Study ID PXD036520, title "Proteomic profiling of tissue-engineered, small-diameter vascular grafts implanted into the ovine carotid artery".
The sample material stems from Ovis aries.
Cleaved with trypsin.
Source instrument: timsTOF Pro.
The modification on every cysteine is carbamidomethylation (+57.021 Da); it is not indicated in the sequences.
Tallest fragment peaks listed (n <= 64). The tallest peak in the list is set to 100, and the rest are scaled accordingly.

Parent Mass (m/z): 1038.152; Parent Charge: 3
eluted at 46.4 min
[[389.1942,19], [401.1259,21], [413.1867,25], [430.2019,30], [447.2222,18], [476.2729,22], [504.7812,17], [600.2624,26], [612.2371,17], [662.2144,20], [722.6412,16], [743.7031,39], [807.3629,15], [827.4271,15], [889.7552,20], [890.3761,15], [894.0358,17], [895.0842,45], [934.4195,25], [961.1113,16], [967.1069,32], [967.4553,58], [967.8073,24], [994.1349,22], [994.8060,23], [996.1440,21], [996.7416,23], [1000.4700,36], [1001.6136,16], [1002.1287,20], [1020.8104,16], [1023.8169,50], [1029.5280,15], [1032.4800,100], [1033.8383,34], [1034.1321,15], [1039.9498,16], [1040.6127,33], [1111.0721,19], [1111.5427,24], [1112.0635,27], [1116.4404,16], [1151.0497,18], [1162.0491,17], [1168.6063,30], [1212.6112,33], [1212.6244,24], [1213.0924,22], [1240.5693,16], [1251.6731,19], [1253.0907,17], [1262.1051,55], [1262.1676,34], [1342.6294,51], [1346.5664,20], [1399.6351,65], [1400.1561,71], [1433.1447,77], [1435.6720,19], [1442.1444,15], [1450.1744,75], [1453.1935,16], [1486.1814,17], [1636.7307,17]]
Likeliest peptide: (carb)-AVTDCTSNFCLFQSTSKDLLFRDDTK [35%]; something else [65%]
Measured neutral mass: 3111.434 Da
Ion assignments: 827.4271 y14²⁺ | 967.1069 y24³⁺ | 1032.4800 parent-NH3³⁺ | 1111.0721 y18²⁺ | 1253.0907 y21-H2O²⁺ | 1262.1051 y21²⁺ | 1399.6351 y23²⁺ | 1433.1447 b24²⁺ | 1450.1744 y24²⁺